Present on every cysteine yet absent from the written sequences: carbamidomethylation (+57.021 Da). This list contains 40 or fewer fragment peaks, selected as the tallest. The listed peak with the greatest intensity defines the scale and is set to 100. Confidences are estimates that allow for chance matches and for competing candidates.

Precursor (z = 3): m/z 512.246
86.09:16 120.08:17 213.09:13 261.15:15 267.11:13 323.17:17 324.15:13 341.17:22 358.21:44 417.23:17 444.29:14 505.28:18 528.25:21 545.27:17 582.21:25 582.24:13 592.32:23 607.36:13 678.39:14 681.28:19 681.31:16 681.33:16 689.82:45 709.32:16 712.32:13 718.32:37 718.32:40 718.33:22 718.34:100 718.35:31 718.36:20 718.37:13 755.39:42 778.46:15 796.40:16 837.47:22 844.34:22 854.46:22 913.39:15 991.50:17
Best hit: VGEEEHVYSFPNK (confident, 99%)
Mods: none | Molecular formula: C69H99N17O23 | Calculated monoisotopic mass: 1533.7100 Da | Share of listed intensity explained: 28% | Bond coverage: 8 of 12 | From protein: Paxillin (PXN, P49023) | Residues: 111-123 | Protein's organism: Homo sapiens | Measured neutral mass: 1533.716 Da
Marked peaks: 261.15 -> y2, 358.21 -> y3, 505.28 -> y4, 592.32 -> y5, 681.28 -> b6, 681.31 -> y11-NH3^2+, 689.82 -> y11^2+, 709.32 -> y12-H2O^2+, 718.33 -> y12^2+, 854.46 -> y7, 991.50 -> y8

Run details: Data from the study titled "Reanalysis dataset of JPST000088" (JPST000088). The sample was prepared from Homo sapiens. Proteolysis: trypsin. For these measurements the instrument was TripleTOF 5600.